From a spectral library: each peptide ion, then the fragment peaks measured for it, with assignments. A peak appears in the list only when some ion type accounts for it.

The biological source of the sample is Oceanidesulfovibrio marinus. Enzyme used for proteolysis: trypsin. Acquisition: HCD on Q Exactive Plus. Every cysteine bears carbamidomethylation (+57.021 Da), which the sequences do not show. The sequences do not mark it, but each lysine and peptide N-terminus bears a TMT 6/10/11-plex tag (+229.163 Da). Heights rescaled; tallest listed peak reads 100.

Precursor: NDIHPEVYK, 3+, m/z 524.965
mass=110.072, height=73 "Imm-H"
mass=136.076, height=4 "Imm-Y"
mass=199.107, height=35 "internal PE-CO"
mass=201.123, height=2 "internal DI-CO"
mass=223.155, height=5 "internal IH-CO"
mass=227.102, height=71 "internal PE"
mass=229.119, height=1 "internal DI"
mass=230.170, height=15 "intact tag"
mass=235.117, height=2 "internal HP"
mass=251.150, height=17 "internal IH"
mass=270.173, height=1 "y2++"
mass=326.170, height=20 "internal PEV"
mass=344.212, height=6 "b1+"
mass=355.195, height=18 "b4++"
mass=376.275, height=34 "y1+"
mass=403.722, height=3 "b5++"
mass=423.749, height=6 "y5-H2O++"
mass=432.755, height=33 "y5++"
mass=459.240, height=100 "b2+"
mass=468.243, height=21 "b6++"
mass=477.243, height=1 "internal IHPE"
mass=492.278, height=5 "y6-H2O++"
mass=517.777, height=3 "b7++"
mass=539.339, height=65 "y2+"
mass=544.329, height=5 "a3+"
mass=557.826, height=3 "y7++"
mass=572.324, height=76 "b3+"
mass=599.312, height=1 "b8++"
mass=638.407, height=63 "y3+"
mass=681.388, height=22 "a4+"
mass=691.374, height=1 "b4-H2O+"
mass=709.383, height=54 "b4+"
mass=749.441, height=3 "y4-H2O+"
mass=767.450, height=22 "y4+"
mass=864.503, height=41 "y5+"
Chance of being right: 99%

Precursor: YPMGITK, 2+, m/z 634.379
mass=136.075, height=5 "Imm-Y"
mass=230.170, height=100 "intact tag"
mass=286.122, height=2 "internal PMG"
mass=365.238, height=33 "a1+"
mass=376.275, height=45 "y1+"
mass=393.233, height=75 "b1+"
mass=438.264, height=4 "y6++"
mass=477.322, height=16 "y2+"
mass=590.408, height=2 "y3+"
mass=621.328, height=3 "b3+"
mass=647.426, height=10 "y4+"
mass=778.470, height=4 "y5+"
mass=791.438, height=3 "b5+"
mass=875.521, height=66 "y6+"
Chance of being right: 99%